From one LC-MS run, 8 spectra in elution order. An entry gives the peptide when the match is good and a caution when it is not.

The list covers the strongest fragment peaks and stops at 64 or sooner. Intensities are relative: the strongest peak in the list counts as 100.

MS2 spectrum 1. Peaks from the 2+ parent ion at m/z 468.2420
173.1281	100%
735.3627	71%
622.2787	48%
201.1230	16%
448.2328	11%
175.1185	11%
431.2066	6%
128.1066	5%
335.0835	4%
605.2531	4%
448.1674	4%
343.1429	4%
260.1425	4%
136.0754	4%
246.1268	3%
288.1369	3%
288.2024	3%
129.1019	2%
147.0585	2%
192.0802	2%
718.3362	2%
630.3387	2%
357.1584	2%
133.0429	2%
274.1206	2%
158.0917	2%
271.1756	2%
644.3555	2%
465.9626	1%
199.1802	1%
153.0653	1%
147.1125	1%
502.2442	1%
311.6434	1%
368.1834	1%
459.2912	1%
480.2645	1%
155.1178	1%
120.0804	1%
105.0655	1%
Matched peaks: 175.1185 [y1 +R]; 288.2024 [y2 +L]; 448.2328 [y3 +C[Carbamidomethyl]]; 622.2787 [y4 +C[Propionamide]]; 311.6434 [y4++]; 735.3627 [y5 +L]; 368.1834 [y5++]; 201.1230 [b2 +SI]; 158.0917 [y1-NH3]; 271.1756 [y2-NH3]; 431.2066 [y3-NH3]; 605.2531 [y4-NH3]; 718.3362 [y5-NH3]; 173.1281 [a2]; 246.1268 [internal C[Carbamidomethyl]L-CO]; 260.1425 [internal LC[Propionamide]-CO]; 274.1206 [internal C[Carbamidomethyl]L]; 288.1369 [internal LC[Propionamide]]; 335.0835 [internal C[Propionamide]C[Carbamidomethyl]]; 448.1674 [internal LC[Propionamide]C[Carbamidomethyl]]; 133.0429 [Imm-C(cam)]
Peptide: SILC[Propionamide]C[Carbamidomethyl]LR, 0.90
Chemical formula: C38H70N12O11S2
Calculated mass: 934.4728 Da
Precursor mass error: -3.6 ppm
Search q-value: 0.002
From protein: Prostaglandin E synthase 3 (PTGES3, Q15185)
Position in protein: 72-78

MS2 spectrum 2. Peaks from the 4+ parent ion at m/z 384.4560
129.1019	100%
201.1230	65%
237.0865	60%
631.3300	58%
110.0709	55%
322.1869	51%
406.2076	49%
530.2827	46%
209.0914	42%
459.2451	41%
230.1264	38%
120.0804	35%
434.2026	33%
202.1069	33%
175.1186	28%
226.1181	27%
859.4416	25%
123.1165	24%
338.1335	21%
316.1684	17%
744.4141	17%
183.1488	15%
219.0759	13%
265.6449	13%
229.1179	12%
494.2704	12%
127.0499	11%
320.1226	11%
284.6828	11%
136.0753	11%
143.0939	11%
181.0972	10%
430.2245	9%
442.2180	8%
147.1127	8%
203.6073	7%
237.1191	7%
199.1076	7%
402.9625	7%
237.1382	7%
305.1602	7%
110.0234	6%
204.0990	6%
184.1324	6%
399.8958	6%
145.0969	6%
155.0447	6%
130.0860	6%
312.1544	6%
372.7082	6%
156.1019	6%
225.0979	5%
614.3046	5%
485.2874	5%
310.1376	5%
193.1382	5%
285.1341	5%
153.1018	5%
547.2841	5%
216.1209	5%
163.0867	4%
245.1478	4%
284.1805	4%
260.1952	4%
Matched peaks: -
Peptide: not identified

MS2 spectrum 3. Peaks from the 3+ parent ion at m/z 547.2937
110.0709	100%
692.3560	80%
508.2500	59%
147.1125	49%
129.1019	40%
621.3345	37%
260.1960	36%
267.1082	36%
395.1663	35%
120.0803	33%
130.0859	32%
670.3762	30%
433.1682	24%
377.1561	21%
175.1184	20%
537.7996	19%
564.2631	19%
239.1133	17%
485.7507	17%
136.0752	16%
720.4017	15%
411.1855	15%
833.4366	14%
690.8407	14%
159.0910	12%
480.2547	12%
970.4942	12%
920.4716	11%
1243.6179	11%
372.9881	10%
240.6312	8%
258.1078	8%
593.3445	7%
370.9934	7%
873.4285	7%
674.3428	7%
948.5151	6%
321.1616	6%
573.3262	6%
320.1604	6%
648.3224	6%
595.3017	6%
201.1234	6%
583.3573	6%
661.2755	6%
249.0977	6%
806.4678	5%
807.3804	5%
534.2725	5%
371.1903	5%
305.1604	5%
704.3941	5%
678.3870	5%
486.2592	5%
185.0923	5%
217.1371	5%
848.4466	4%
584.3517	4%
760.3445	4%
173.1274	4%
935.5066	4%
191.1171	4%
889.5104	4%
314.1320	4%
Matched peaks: 147.1125 [y1 +K]; 260.1960 [y2 +L]; 573.3262 [y5 +PTD]; 670.3762 [y6 +P]; 807.3804 [y7 +D[Cation:Na]]; 920.4716 [y8 +L]; 267.1082 [b2 +HE]; 395.1663 [b3 +Q]; 508.2500 [b4 +I]; 621.3345 [b5 +L]; 720.4017 [b6 +V]; 970.4942 [b8 +LD[Cation:Na]]; 485.7507 [b8++]; 534.2725 [b9++ +P]; 690.8407 [b12++ +PTD]; 129.1019 [y1-H2O]; 130.0859 [y1-NH3]; 249.0977 [b2-H2O]; 377.1561 [b3-H2O]; 239.1133 [a2]; 480.2547 [a4]; 258.1078 [internal EQ]; 314.1320 [internal PTD]; 371.1903 [internal EQI]; 411.1855 [internal PPTD]; 433.1682 [internal D[Cation:Na]PPT]; 110.0709 [Imm-H]
Peptide: HEQILVLDPPTDLK, carrying a sodium ion in place of a proton (+21.982 Da) at an undetermined site, 0.90
From protein: Vesicle-associated membrane protein-associated protein A (VAPA, Q9P0L0)
Position in protein: 11-24

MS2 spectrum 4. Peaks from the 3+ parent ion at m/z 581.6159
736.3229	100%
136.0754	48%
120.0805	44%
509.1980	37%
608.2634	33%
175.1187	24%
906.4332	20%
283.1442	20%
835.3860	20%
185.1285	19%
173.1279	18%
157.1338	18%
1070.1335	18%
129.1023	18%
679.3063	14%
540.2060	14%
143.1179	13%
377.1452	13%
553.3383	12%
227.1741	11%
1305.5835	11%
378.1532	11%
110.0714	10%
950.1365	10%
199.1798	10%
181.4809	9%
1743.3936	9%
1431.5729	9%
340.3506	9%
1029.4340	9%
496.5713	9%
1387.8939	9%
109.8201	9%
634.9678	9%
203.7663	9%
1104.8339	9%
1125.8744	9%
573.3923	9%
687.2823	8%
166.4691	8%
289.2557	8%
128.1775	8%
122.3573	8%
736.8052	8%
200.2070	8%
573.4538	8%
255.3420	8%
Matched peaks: 175.1187 [y1 +R]; 509.1980 [y3 +C[Propionamide]C[Carbamidomethyl]]; 608.2634 [y4 +V]; 679.3063 [y5 +A]; 736.3229 [y6 +G]; 835.3860 [y7 +V]; 906.4332 [y8 +A]; 185.1285 [b2 +LA]; 157.1338 [a2]; 377.1452 [internal FND]; 540.2060 [internal YFND]; 120.0805 [Imm-F]; 136.0754 [Imm-Y]
Peptide: LAYFNDIAVGAVC[Propionamide]C[Carbamidomethyl]R, 0.90
Chemical formula: C76H119N21O22S2
Calculated mass: 1741.8280 Da
Precursor mass error: -1.2 ppm
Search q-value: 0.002
From protein: N-alpha-acetyltransferase 50 (NAA50, Q9GZZ1)
Position in protein: 48-62

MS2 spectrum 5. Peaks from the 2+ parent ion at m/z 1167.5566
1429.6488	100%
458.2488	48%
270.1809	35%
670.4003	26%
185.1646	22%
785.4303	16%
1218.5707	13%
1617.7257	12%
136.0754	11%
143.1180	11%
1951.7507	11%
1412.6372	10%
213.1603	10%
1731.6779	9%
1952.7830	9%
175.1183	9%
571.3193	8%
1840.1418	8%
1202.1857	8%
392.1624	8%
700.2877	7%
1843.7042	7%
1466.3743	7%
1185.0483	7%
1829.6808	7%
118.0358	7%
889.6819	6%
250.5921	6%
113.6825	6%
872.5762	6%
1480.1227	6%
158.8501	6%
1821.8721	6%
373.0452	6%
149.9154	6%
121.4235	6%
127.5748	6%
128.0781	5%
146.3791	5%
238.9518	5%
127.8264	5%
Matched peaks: -
Peptide: no reliable match

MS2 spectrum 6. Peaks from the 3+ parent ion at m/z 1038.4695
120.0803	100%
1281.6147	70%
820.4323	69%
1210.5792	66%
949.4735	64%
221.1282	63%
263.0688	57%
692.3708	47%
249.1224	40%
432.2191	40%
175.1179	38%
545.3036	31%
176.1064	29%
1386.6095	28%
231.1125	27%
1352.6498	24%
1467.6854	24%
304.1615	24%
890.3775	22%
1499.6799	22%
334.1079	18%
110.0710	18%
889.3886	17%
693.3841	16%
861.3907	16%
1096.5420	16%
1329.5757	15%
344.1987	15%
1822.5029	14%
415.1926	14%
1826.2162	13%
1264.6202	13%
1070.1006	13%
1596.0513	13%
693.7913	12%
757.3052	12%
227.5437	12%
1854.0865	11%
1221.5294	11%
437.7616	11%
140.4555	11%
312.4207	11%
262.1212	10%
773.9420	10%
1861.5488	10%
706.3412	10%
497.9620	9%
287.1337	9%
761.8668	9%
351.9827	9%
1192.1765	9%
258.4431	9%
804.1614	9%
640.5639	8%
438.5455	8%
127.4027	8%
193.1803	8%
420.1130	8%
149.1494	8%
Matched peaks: -
Peptide: no reliable match

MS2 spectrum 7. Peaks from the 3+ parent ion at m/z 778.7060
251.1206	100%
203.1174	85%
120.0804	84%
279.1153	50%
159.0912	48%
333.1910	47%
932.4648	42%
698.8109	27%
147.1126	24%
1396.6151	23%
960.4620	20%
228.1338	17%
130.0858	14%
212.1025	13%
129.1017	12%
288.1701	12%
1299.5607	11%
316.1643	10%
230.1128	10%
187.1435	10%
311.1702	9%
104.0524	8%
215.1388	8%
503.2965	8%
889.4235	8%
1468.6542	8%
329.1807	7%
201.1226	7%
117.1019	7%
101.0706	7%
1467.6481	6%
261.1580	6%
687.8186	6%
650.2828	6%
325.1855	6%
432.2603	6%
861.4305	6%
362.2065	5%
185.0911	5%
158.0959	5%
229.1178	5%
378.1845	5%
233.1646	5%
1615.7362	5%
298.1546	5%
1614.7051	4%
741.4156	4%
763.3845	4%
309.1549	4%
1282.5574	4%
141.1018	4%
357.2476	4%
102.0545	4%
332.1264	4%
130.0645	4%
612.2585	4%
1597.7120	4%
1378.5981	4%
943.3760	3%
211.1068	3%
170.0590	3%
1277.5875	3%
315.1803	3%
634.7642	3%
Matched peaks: 147.1126 [y1 +K]; 333.1910 [y2 +W]; 432.2603 [y3 +V]; 503.2965 [y4 +A]; 763.3845 [y6 +ME]; 1299.5607 [y11]; 650.2828 [y11++]; 1396.6151 [y12 +P]; 698.8109 [y12++]; 1467.6481 [y13 +A]; 1614.7051 [y14 +F]; 279.1153 [b2 +FM]; 378.1845 [b3 +V]; 129.1017 [y1-H2O]; 130.0858 [y1-NH3]; 315.1803 [y2-H2O]; 316.1643 [y2-NH3]; 1378.5981 [y12-H2O]; 251.1206 [a2]; 187.1435 [internal TI-CO]; 212.1025 [internal PN]; 215.1388 [internal TI]; 228.1338 [internal VQ]; 230.1128 [internal QT]; 233.1646 [internal IF-CO]; 261.1580 [internal IF]; 309.1549 [internal PPN]; 311.1702 [internal VQT-H2O]; 329.1807 [internal VQT]; 332.1264 [internal MEA]; 362.2065 [internal TIF]; 101.0706 [Imm-Q]; 102.0545 [Imm-E]; 104.0524 [Imm-M]; 120.0804 [Imm-F]; 159.0912 [Imm-W]; 1468.6542 [y13 iso1]
Peptide: FMVQTIFAPPNTSDMEAVWK + a sodium ion in place of a proton (+21.982 Da) (site open), 0.90
From protein: Vesicle-associated membrane protein-associated protein A (VAPA, Q9P0L0)
Position in protein: 95-114

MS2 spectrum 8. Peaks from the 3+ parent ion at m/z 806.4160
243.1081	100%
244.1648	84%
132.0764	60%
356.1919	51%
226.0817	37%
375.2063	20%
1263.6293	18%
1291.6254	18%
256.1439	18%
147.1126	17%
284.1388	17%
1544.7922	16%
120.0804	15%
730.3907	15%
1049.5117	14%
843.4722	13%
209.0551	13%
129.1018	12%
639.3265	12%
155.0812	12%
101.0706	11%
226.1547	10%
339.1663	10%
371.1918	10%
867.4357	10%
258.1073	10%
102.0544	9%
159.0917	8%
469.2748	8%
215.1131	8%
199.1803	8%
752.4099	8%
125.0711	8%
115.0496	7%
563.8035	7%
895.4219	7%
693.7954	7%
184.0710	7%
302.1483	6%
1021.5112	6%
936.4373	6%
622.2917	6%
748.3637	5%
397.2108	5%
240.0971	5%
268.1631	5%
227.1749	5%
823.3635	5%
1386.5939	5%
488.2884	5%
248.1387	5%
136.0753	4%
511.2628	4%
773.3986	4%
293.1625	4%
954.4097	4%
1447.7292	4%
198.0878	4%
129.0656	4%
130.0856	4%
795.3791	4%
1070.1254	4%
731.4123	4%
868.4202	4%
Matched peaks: 147.1126 [y1 +K]; 244.1648 [y2 +P]; 375.2063 [y3 +M]; 488.2884 [y4 +I]; 730.3907 [y6 +NQ]; 843.4722 [y7 +L]; 563.8035 [y9++ +PW]; 1447.7292 [y12 +GIE[Cation:Na]]; 1544.7922 [y13 +P]; 243.1081 [b2 +NQ]; 356.1919 [b3 +L]; 469.2748 [b4 +I]; 1291.6254 [b11]; 129.1018 [y1-H2O]; 130.0856 [y1-NH3]; 226.1547 [y2-H2O]; 226.0817 [b2-NH3]; 339.1663 [b3-NH3]; 215.1131 [a2]; 1263.6293 [a11]; 155.0812 [internal PG]; 199.1803 [internal LI-CO]; 227.1749 [internal LI]; 240.0971 [internal EQ-H2O]; 256.1439 [internal PW-CO]; 258.1073 [internal EQ]; 268.1631 [internal PGI]; 284.1388 [internal PW]; 302.1483 [internal FPG]; 371.1918 [internal IEQ]; 511.2628 [internal PWLN]; 639.3265 [internal PWLNQ]; 752.4099 [internal PWLNQI]; 101.0706 [Imm-Q]; 102.0544 [Imm-E]; 120.0804 [Imm-F]; 159.0917 [Imm-W]
Peptide: NQLIEQFPGIEPWLNQIMPK with a sodium ion in place of a proton (+21.982 Da) (unlocalised), 0.90
From protein: Malignant T-cell-amplified sequence 1 (MCTS1, Q9ULC4)
Position in protein: 27-46

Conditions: The sample was taken from Homo sapiens. Proteins were digested with trypsin. Fragmentation by HCD; spectra measured on LTQ Orbitrap Velos.